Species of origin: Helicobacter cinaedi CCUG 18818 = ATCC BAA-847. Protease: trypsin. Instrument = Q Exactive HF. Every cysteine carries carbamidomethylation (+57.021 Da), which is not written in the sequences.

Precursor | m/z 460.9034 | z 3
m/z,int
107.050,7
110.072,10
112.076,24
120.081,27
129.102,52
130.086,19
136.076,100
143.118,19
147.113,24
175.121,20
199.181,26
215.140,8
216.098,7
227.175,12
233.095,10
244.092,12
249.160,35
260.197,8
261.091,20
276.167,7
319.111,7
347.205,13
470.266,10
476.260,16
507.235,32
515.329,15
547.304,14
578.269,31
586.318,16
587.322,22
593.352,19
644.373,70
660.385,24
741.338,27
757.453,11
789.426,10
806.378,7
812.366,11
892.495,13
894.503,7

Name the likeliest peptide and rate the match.
LLDQVAYACATR (prob. 99%)

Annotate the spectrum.
  136.076 immonium Y
  175.121 y1
  199.181 a2
  227.175 b2
  276.167 y2
  347.205 y3
  470.266 b4
  507.235 y4
  578.269 y5
  741.338 y6
  812.366 y7

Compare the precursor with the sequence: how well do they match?
theoretical_mz=460.9029; error=+1.2 ppm.

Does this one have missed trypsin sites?
No.

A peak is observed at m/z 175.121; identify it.
That's y1 at m/z 175.121, in other words the last residue (R), charge 1+.

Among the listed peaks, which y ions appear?
y1, y2, y3, y4, y5, y6 and y7.